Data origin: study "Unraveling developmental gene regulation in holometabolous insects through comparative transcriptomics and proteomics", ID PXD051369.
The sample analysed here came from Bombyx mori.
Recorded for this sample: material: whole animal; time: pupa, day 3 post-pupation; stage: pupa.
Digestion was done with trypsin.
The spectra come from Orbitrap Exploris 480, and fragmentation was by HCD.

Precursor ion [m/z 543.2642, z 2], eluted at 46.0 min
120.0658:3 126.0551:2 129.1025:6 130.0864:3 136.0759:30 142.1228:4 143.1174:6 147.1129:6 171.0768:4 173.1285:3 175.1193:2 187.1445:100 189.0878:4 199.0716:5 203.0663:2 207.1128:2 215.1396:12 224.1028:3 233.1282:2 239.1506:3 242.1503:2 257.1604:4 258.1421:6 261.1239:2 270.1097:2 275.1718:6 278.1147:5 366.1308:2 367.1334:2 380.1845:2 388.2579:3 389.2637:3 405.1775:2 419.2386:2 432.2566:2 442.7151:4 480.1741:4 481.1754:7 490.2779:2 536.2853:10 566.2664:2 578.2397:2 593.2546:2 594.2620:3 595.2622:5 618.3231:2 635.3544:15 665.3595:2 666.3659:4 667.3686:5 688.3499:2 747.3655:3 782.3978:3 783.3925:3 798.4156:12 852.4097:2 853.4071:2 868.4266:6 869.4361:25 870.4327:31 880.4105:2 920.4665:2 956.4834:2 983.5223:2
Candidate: ESAYVRPYT
Assignment confidence: high, 90%
Chemical formula: C49H72N12O16
Theoretical neutral mass: 1084.5189 Da
Error: -4.7 ppm
Matched intensity: 22%
Bonds covered: 6 of 8
Measured neutral mass: 1084.514 Da
Peptide ends: one end was not made by the enzyme
Residues the ladder does not order: S2-A3, P7-Y8
Annotated peaks: 120.07 -> y1, 136.08 -> Imm-Y, 189.09 -> a2, 199.07 -> b2-H2O, 270.11 -> b3-H2O, 380.18 -> y3, 419.24 -> internal YVR, 490.28 -> internal AYVR, 536.29 -> y4, 618.32 -> y5-NH3, 635.35 -> y5, 688.35 -> b6-H2O, 798.42 -> y6, 956.48 -> y8